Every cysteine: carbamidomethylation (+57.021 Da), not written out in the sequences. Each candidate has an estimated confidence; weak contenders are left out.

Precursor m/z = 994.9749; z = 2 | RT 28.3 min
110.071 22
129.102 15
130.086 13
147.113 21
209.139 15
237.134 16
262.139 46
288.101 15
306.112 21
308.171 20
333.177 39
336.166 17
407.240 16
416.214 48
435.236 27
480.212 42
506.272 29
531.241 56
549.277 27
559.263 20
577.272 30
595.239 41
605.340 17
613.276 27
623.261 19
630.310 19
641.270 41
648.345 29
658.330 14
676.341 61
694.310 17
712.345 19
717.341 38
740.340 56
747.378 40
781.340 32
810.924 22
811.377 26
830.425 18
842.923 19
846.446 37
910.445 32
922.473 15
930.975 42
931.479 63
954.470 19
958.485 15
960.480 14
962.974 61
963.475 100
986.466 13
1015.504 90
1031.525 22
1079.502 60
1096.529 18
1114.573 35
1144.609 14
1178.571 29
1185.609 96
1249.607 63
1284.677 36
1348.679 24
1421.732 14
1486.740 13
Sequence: ASM(ox)PTHVAVGGALSVDM(ox)ADK, probability 0.99
Mods: oxidation on M3 and oxidation on M17
Elemental formula: C82H137N23O30S2
Precursor mass error: +0.5 ppm
Share of listed intensity explained: 83%
Bonds covered: 12 of 19
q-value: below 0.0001
Order taken from the database: A1-M3, P4-H6, G10-L13
Annotated peaks: immonium H at 110.071; y1-H2O at 129.102; y1-NH3 at 130.086; y1 at 147.113; y2 at 262.139; b3-H2O at 288.101; b3 at 306.112; int(HVA) at 308.171; y3 at 333.177; int(PTH) at 336.166; int(HVAV) at 407.240; y4-CH4SO at 416.214; int(PTHV) at 435.236; y4 at 480.212; int(PTHVA) at 506.272; y5-CH4SO at 531.241; b6-CH4SO at 577.272; y5 at 595.239; int(PTHVAV) at 605.340; a6 at 613.276; b6-H2O at 623.261; y6-CH4SO at 630.310; b6 at 641.270; b7-CH4SO at 676.341; y6 at 694.310; a7 at 712.345; y7-CH4SO at 717.341; b7 at 740.340; b8-CH4SO at 747.378; y7 at 781.340; b8 at 811.377; y8-CH4SO at 830.425; b9-CH4SO at 846.446; b9 at 910.445; y10-CH4SO at 958.485; prec-CH4SO²⁺ at 962.974; prec-CH4SO²⁺ M+1 at 963.475; prec-NH3²⁺ at 986.466; y11-CH4SO at 1015.504; b12-CH4SO at 1031.525; y11 at 1079.502; y12-CH4SO at 1114.573; b13-CH4SO at 1144.609; y12 at 1178.571; y13-CH4SO at 1185.609; y13 at 1249.607; y14-CH4SO at 1284.677; y14 at 1348.679; y15-CH4SO at 1421.732

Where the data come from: Derived from Prevotella intermedia ATCC 25611 = DSM 20706. Experimental condition: strain: ATCC 25611. The peptides come from proteins digested with trypsin. Spectra from Orbitrap Fusion Lumos.